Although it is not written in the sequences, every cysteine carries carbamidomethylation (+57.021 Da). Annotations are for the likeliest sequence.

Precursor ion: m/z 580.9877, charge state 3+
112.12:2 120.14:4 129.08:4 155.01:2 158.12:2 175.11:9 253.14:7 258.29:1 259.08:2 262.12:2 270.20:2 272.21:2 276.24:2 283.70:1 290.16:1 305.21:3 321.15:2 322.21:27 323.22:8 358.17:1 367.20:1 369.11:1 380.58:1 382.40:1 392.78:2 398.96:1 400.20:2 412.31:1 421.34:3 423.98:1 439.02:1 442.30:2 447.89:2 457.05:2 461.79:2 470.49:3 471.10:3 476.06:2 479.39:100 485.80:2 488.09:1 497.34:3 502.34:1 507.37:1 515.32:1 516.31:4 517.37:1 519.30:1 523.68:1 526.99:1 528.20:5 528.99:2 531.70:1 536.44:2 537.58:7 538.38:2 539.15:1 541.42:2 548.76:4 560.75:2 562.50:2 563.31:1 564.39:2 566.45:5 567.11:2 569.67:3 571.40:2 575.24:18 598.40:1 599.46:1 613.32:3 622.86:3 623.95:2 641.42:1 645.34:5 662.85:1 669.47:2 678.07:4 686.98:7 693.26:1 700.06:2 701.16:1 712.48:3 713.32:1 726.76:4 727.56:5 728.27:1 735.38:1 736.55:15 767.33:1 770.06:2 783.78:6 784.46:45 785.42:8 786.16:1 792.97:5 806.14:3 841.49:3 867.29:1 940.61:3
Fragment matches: y1 = 175.11, y4 = 516.31, y5 = 645.34, y8(2+) = 479.39, y11(2+) = 622.86, y12(2+) = 686.98, y13(2+) = 736.55, b4 = 497.34, b6 = 669.47, b8 = 841.49, b8(2+) = 421.34, b9 = 940.61, b11(2+) = 613.32, b2-NH3 = 253.14, precursor-H2O(3+) = 575.24, y4+i = 517.37
Candidates:
1. LRVQTADGVREVQNR (prob. 99%)
Mods: none
Calculated mass: 1739.9391 Da
Intensity explained: 42%
Cleavages seen: 10 of 14
Observed mass: 1739.941 Da

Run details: Species listed for the study: Rhizobium sp. Leaf68 and Sphingomonas sp. Leaf257. Enzyme: trypsin. Acquisition: HCD on Orbitrap Fusion. Fragment m/z values are accurate only to about 0.5.